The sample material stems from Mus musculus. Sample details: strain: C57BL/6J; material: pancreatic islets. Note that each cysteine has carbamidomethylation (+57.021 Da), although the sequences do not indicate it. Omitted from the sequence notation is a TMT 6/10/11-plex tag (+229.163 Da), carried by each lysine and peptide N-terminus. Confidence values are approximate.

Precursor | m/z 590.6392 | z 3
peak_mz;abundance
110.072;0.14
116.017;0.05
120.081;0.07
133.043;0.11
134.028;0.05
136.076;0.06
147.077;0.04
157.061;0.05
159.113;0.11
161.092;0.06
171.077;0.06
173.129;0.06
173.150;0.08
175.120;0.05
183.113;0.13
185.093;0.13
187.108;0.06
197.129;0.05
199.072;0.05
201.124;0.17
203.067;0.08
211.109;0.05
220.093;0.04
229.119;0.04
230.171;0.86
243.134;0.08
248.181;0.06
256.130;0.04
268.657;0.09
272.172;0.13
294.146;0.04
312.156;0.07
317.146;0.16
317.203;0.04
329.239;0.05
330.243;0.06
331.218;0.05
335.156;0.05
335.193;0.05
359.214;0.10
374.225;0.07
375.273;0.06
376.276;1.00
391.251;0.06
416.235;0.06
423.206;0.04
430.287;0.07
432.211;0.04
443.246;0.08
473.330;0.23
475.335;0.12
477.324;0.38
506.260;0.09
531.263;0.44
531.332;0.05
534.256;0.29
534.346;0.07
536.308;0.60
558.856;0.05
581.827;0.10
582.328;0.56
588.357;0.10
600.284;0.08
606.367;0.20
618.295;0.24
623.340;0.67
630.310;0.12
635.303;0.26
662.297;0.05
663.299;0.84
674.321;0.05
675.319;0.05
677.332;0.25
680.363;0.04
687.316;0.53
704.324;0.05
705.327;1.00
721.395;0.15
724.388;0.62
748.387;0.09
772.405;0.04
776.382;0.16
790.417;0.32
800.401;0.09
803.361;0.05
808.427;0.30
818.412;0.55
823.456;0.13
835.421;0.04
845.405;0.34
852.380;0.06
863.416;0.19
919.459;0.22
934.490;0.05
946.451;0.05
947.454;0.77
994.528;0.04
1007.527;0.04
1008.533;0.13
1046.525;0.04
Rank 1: EGN[+0.9840]SSLEVTSCK [99%]
Modifications: deamidation on N3; Calculated monoisotopic mass: 1768.8919 Da; Precursor error: +2.2 ppm; Explained intensity: 56%; Cleavages seen: 11 of 11; Protein match: Mucin-4 (Muc4, Q8JZM8); Protein's organism: Mus musculus
Ions assigned: imm C(cam) at 133.04, int SL-CO at 173.13, int SL-H2O at 183.11, int SL at 201.12, int N[+0.9840]S at 203.07, int EV-H2O at 211.11, int EV at 229.12, tag ion at 230.17, int LE at 243.13, y2²⁺ at 268.66, a1 at 331.22, b1 at 359.21, y1 at 376.28, b2 at 416.24, int LEVT at 443.25, b3 at 531.26, y2 at 536.31, b4-H2O at 600.28, b4 at 618.30, y3 at 623.34, a5 at 677.33, b5-H2O at 687.32, b5 at 705.33, y4 at 724.39, a6 at 790.42, b6-H2O at 800.40, b6 at 818.41, y5 at 823.46, a7 at 919.46, y6-H2O at 934.49, b7 at 947.45, b8 at 1046.53